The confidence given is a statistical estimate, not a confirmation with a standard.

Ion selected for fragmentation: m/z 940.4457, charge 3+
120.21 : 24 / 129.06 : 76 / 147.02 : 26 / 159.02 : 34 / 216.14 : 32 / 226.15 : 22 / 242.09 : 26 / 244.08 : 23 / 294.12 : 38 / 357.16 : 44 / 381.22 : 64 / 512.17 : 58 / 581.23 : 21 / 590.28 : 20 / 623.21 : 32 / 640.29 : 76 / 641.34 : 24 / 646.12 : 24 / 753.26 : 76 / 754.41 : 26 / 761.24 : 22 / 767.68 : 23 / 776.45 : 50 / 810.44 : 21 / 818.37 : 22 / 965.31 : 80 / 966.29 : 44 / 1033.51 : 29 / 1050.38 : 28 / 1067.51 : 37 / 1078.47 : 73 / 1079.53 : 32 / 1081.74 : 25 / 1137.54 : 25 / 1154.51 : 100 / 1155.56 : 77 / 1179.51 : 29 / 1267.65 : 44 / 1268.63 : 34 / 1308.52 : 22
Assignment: KIDSDSDGFLTENELSQWIQMSFK via the M+1 peak
Match confidence: 90%
PTMs: none; Molecular formula: C124H188N30O43S; Protein match: Reticulocalbin-2 (Rcn2, Q8BP92); Position in protein: 75-98; Taxon: Mus musculus; Observed mass: 2818.315 Da (M+1 peak); Order taken from the database: K1-I2, S4-D7, N13-E14, Q17-W18
Identified fragments:
ion	m/z
y1	147.02
y2	294.12
y3	381.22
y4	512.17
y5	640.29
y6	753.26
y8	1067.51
y9	1154.51
y10	1267.65
b2	242.09
b3	357.16
b7	761.24
b8	818.37
b9	965.31
b10	1078.47
b11	1179.51
b11^2	590.28
b12	1308.52
b14^2	776.45
b18^2	1033.51
y1-H2O	129.06
y5-NH3	623.21
y9-NH3	1137.54
y8-NH3 or a10	1050.38
immonium F	120.21
immonium W	159.02
y5 iso1	641.34
y6 iso1	754.41
b9 iso1	966.29
b10 iso1	1079.53
y9 iso1	1155.56
y10 iso1	1268.63

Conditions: Digested with trypsin. Note that the data were acquired on Orbitrap Fusion with HCD fragmentation. Fragment m/z values are accurate only to about 0.5.